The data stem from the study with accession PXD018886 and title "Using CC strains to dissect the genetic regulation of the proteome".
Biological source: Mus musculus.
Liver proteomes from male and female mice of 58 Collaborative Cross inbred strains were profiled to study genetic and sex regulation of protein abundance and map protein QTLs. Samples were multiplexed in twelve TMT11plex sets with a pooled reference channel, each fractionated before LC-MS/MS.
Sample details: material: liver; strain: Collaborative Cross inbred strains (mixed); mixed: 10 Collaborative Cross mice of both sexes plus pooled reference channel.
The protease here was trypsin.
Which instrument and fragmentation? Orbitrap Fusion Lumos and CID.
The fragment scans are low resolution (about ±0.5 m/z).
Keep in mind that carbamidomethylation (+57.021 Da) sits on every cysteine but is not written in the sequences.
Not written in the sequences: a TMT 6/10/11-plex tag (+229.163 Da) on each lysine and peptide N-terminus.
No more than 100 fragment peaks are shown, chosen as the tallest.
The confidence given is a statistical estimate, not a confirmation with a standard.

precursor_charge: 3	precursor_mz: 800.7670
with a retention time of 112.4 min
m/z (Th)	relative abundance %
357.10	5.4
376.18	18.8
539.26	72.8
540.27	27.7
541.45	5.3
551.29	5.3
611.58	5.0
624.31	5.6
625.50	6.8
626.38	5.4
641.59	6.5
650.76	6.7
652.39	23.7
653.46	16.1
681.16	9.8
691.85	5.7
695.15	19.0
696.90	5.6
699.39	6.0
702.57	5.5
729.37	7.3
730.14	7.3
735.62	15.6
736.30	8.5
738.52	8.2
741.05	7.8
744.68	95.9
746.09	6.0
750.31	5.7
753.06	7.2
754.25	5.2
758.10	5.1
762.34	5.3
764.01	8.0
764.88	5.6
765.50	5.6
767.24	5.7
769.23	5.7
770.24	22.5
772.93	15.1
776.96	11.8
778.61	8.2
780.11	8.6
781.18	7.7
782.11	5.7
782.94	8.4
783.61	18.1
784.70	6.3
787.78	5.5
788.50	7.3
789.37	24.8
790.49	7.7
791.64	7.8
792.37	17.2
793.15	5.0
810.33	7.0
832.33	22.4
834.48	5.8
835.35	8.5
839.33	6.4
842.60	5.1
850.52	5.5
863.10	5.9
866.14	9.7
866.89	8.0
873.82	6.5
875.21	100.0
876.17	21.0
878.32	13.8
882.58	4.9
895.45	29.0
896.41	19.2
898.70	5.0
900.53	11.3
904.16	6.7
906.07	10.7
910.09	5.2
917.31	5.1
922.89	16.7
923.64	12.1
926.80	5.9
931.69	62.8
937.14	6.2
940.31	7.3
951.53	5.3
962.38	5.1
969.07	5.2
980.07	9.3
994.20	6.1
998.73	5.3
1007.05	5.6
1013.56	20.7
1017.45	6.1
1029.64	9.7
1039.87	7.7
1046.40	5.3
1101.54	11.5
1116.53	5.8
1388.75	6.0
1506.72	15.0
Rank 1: VLLADMNDFGTVNEIYK
Match confidence: confident, 99%
Alternative assignments: none found
Mods: only the fixed ones; Elemental formula: C103[13C]8H176N22[15N]2O32S; Error: -0.9 ppm; Matched intensity: 40%; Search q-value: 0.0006; Neutral mass: 2399.279 Da; Residues the ladder does not order: V1-L2, L3-D8, F9-V12, N13-E14
Assignments:
875.21	b14 2+
744.68	b12-H2O 2+
539.26	y2
931.69	b15 2+
895.45	y5
540.27	y2 13C
652.39	y3
896.41	y5 13C
376.18	y1
1101.54	b8
866.14	b14-H2O 2+
980.07	y15 2+
551.29	b8 2+